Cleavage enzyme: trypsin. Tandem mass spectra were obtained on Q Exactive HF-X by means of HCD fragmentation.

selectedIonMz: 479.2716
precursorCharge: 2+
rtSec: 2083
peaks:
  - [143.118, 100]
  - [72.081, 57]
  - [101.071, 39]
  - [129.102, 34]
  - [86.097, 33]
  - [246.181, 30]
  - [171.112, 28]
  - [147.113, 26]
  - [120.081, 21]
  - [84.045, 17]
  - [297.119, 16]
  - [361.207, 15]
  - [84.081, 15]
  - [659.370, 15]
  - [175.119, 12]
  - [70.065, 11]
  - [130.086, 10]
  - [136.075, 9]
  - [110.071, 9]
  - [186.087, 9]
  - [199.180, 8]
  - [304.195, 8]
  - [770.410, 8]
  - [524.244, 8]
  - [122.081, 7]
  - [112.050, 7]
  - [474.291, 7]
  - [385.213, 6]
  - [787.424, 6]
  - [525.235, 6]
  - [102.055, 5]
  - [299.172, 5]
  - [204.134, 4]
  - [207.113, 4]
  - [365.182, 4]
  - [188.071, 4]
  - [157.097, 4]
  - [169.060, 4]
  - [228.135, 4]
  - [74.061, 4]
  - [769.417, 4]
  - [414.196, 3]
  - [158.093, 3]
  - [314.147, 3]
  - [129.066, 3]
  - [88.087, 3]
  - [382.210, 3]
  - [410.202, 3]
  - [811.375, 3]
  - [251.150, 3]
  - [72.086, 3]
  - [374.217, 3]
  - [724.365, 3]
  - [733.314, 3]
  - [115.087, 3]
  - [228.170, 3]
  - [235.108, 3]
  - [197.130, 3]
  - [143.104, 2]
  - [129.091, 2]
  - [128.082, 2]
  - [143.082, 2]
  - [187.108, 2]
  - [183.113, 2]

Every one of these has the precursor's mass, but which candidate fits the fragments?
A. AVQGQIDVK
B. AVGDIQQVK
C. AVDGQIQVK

Selected: A, AVQGQIDVK. Series b and y, matched ions: 8 for A, 5 for B and 4 for C.

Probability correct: 99%
Identified fragments: 147.113 is y1 | 246.181 is y2 | 361.207 is y3 | 474.291 is y4 | 659.370 is y6 | 787.424 is y7 | 171.112 is b2 | 299.172 is b3 | 129.102 is y1-18 | 130.086 is y1-17 | 228.170 is y2-18 | 769.417 is y7-18 | 770.410 is y7-17 | 385.213 is y7-18(2+) | 143.118 is a2 | 158.093 is QG-28 internal | 186.087 is QG internal | 228.135 is VQ internal | 314.147 is QGQ internal | 414.196 is GQID internal | 72.081 is imm(V) | 84.045 is imm(Q-17) | 84.081 is imm(K-17) | 86.097 is imm(L/I) | 101.071 is imm(Q)